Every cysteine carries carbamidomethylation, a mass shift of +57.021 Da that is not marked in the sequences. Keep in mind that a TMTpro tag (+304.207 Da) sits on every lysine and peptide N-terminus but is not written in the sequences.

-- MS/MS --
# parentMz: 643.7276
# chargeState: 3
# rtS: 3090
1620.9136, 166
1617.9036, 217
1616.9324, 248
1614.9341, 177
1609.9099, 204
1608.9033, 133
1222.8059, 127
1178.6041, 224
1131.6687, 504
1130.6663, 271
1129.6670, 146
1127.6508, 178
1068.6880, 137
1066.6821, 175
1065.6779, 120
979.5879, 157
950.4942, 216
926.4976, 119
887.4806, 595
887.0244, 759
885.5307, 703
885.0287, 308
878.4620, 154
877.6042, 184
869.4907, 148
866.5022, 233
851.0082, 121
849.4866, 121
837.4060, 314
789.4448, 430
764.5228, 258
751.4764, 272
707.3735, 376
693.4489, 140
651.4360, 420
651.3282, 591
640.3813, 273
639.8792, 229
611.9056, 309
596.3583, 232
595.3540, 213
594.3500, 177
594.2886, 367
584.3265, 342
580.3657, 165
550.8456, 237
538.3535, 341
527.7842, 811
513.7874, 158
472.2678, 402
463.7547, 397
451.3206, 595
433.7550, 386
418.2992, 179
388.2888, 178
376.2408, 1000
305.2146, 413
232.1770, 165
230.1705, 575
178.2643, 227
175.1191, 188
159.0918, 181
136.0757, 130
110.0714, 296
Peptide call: CELPKLEK (good, 90%)
Calculated mass: 1928.1587 Da
Fragment ions: whole tag at 305.21, y1 at 451.32, y2 at 580.37, b2 at 594.29, y5++ at 611.91, y3 at 693.45, b3 at 707.37, y5 at 1222.81

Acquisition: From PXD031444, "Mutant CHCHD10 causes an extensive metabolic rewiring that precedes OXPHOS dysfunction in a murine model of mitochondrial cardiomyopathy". Species sampled: Mus musculus. Sample conditions: material: heart. Cleaved with trypsin. The instrument in this experiment was Orbitrap Fusion Lumos; ions were fragmented by HCD.